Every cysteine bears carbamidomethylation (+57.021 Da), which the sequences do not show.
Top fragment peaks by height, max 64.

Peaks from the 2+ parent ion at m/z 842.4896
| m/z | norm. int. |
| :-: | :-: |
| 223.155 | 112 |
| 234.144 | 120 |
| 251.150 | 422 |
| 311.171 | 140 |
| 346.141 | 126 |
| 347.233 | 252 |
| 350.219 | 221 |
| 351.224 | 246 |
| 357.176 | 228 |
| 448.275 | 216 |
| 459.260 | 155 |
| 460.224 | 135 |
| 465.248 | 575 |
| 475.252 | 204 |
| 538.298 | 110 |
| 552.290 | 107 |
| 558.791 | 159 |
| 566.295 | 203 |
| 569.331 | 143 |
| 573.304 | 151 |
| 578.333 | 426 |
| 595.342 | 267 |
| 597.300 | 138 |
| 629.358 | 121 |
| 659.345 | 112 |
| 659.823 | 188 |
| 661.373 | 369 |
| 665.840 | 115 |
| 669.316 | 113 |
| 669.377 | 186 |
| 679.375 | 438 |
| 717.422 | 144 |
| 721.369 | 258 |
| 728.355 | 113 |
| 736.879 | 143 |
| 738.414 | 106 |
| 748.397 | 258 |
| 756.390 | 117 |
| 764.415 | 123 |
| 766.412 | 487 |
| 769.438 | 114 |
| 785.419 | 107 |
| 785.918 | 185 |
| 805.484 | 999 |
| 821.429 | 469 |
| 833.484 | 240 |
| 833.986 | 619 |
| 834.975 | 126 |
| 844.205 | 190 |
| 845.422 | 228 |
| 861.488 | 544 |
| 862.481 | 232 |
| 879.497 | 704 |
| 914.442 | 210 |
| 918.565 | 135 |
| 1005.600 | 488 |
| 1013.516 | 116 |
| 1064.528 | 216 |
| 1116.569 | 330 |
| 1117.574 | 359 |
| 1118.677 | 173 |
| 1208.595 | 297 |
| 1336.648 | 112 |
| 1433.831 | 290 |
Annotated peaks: 234.144 is y2, 347.233 is y3, 448.275 is y4, 595.342 is y5, 805.484 is y7, 918.565 is y8, 1005.600 is y9, 1118.677 is y10, 1433.831 is y13, 717.422 is y13^2, 251.150 is b2, 350.219 is b3, 465.248 is b4, 566.295 is b5, 679.375 is b6, 766.412 is b7, 879.497 is b8, 669.377 is b12^2, 769.438 is b14^2, 661.373 is b6-H2O, 748.397 is b7-H2O, 861.488 is b8-H2O, 223.155 is a2, 538.298 is a5, 738.414 is a7, 833.484 is p-H2O^2, 833.986 is p-NH3^2, 459.260 is int PLFT
Top candidate: HLVDTLSLPLFTLSK
Probability: 99%
Also possible: none in contention
Modifications: none | Molecular formula: C79H130N18O22 | Calculated mass: 1682.9607 Da | Precursor mass error: +2.3 ppm | Explained intensity: 57% | Cleavages seen: 12 of 14 | Observed mass: 1682.965 Da | Order taken from the database: H1-L2, P9-L10

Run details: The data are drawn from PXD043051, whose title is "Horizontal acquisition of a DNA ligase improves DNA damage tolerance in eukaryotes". Organism: Adineta vaga. Recorded for this sample: material: whole animal soluble protein extract. The proteins underwent trypsin digestion. The instrument used was timsTOF Pro.